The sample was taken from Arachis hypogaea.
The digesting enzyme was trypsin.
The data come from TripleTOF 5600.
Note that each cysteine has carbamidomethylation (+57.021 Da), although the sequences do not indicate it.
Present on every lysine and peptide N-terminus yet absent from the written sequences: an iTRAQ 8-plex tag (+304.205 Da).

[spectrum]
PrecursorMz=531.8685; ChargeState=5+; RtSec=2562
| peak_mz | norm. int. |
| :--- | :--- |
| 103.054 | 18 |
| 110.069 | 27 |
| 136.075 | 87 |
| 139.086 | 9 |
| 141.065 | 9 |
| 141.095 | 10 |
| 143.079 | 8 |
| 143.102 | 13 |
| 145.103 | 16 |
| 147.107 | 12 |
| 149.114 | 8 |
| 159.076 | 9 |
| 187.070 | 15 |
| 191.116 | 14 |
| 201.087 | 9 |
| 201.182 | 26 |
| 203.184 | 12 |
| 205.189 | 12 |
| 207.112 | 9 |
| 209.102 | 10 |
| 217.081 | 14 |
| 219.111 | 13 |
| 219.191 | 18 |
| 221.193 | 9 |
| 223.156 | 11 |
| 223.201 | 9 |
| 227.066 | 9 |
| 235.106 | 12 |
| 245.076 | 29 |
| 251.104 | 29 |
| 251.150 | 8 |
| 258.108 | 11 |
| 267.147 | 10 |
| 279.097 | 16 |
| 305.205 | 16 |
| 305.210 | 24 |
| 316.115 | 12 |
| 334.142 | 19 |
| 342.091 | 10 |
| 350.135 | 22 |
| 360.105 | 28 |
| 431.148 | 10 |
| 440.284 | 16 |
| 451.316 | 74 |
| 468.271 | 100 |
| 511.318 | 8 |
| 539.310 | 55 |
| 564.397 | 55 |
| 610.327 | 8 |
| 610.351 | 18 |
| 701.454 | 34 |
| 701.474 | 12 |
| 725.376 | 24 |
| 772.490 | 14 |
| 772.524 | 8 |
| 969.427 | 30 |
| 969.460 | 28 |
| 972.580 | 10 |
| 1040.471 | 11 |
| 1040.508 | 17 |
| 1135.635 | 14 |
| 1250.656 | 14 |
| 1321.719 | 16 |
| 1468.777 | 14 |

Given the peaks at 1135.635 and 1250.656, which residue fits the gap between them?
A gap of 115.021 fits aspartate (D), residue mass 115.027.

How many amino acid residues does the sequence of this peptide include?
Length: 18 residues.

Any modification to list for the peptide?
Negative.

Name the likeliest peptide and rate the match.
YAADEDAFFADYAEAHLK, probability 99%

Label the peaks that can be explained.
110.069 Imm-H
136.075 Imm-Y
143.079 internal AA
159.076 internal AD-CO
187.070 internal AD
191.116 internal AF-CO
201.087 internal AE
207.112 internal YA-CO
209.102 internal AH
217.081 internal DE-CO
219.111 internal AF
223.156 internal HL-CO
227.066 internal DE-H2O
235.106 internal YA
245.076 internal DE
251.104 internal DY-CO
251.150 internal HL
258.108 internal AAD
279.097 internal DY
305.210 tag ion
316.115 internal ADE
350.135 internal ADY
440.284 a1
451.316 y1
468.271 b1
511.318 a2
539.310 b2
564.397 y2
610.351 b3
701.454 y3
725.376 b4
772.490 y4
969.460 b6
972.580 y6
1040.471 b7
1135.635 y7
1250.656 y8
1321.719 y9
1468.777 y10

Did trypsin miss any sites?
There are none.

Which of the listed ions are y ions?
y1, y2, y3, y4, y6, y7, y8, y9 and y10.

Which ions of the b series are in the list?
b1, b2, b3, b4, b6 and b7.